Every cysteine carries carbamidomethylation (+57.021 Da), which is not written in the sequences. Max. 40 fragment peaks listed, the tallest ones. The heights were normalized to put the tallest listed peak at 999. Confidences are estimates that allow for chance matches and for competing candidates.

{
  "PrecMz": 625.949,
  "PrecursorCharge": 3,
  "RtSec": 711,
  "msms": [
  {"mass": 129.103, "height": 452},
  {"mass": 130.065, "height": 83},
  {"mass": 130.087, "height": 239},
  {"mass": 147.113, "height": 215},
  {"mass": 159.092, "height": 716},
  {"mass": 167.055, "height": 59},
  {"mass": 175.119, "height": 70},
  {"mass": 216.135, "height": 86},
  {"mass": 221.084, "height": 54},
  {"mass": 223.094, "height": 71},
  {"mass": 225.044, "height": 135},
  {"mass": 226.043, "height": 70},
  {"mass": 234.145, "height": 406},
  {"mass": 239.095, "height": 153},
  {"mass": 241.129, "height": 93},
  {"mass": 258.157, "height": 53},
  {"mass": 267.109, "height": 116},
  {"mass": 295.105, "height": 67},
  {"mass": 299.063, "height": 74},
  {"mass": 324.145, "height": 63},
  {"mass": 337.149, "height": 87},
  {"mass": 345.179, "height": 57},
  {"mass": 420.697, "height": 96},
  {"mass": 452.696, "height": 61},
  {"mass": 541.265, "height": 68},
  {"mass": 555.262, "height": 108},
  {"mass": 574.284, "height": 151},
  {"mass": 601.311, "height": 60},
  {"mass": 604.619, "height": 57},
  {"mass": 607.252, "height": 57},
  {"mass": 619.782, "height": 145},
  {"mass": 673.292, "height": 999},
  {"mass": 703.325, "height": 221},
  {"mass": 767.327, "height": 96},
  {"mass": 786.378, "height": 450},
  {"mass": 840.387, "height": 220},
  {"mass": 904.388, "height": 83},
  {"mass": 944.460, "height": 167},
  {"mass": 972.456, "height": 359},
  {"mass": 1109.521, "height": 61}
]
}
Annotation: 147.113: y1+ +K | 234.145: y2+ +S | 767.327: y6+ | 904.388: y7+ +H | 452.696: y7++ | 258.157: b2+ +TR | 673.292: b6+ | 337.149: b6++ | 786.378: b7+ +L | 972.456: b8+ +W | 1109.521: b9+ +H | 555.262: b9++ | 619.782: b10++ +E | 129.103: y1-H2O+ | 130.087: y1-NH3+ | 216.135: y2-H2O+ | 345.179: y3-H2O+ | 574.284: y5-CH4SO+ | 703.325: y6-CH4SO+ | 840.387: y7-CH4SO+ | 420.697: y7-CH4SO++ | 241.129: b2-NH3+ | 944.460: a8+ | 604.619: p-CH4SO+++ | 267.109: internal HE | 324.145: internal WH | 159.092: W immonium
Possible identities:
  TREGNDLWHEM(+15.99)QESK 0.99
PTMs: oxidation on M11 | Formula: C77H118N24O29S | Intensity explained: 85% | Backbone bonds with an ion: 8 of 14 | From protein: ATP synthase subunit beta (atpD, A0A0K2G7Z8) | Species: Nitrospira moscoviensis | Neutral mass: 1874.825 Da

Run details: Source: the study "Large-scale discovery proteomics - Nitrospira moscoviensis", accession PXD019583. Sample source (organism): Nitrospira moscoviensis. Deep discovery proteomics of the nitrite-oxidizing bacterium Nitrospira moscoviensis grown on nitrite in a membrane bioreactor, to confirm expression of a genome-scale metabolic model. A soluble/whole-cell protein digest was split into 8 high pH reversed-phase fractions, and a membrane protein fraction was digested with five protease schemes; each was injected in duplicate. The sample: strain: M-1; genome: NZ_CP011801.1; material: cells; medium: NOB mineral salts medium with nitrite; setting: membrane bioreactor, steady state; extract: membrane protein fraction (DDM solubilised). Enzymatic digestion was performed using trypsin. Instrument | Q Exactive.